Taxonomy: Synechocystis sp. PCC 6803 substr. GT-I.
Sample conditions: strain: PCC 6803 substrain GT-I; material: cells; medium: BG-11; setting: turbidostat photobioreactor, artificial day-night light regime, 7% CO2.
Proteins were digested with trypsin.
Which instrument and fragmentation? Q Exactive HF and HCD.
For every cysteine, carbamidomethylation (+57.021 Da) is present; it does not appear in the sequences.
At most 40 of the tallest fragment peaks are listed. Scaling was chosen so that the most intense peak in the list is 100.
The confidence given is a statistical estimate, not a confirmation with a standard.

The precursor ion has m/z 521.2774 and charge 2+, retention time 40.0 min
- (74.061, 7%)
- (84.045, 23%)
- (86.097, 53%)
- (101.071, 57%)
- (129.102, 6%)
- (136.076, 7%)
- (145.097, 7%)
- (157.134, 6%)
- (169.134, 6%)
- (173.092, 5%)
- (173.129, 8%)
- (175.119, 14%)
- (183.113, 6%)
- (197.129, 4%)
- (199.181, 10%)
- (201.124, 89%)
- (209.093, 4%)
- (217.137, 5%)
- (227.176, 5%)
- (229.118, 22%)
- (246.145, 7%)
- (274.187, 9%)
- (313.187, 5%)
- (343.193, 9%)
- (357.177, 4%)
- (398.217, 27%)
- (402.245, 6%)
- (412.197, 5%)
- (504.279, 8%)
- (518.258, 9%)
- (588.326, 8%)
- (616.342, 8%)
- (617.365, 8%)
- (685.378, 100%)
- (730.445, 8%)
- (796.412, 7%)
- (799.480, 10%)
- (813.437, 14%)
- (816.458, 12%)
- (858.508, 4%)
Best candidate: DIQPWQVR, confident, 99%
Modifications: none; Chemical formula: C47H72N14O13; Theoretical neutral mass: 1040.5403 Da; Precursor error: -0.1 ppm; Explained intensity: 68%; Bond coverage: 6 of 7; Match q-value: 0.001; Measured neutral mass: 1040.540 Da; Termini: one end was not made by the enzyme; Order not shown by the fragments: D1-I2
Peak identities:
| m/z | ion |
|---|---|
| 84.05 | immonium Q-NH3 |
| 86.10 | immonium L/I |
| 101.07 | immonium Q |
| 175.12 | y1 |
| 201.12 | a2 |
| 229.12 | b2 |
| 274.19 | y2 |
| 343.19 | y5^2 |
| 357.18 | b3 |
| 402.25 | y3 |
| 412.20 | internal-QPW |
| 588.33 | y4 |
| 685.38 | y5 |
| 796.41 | y6-NH3 |
| 813.44 | y6 |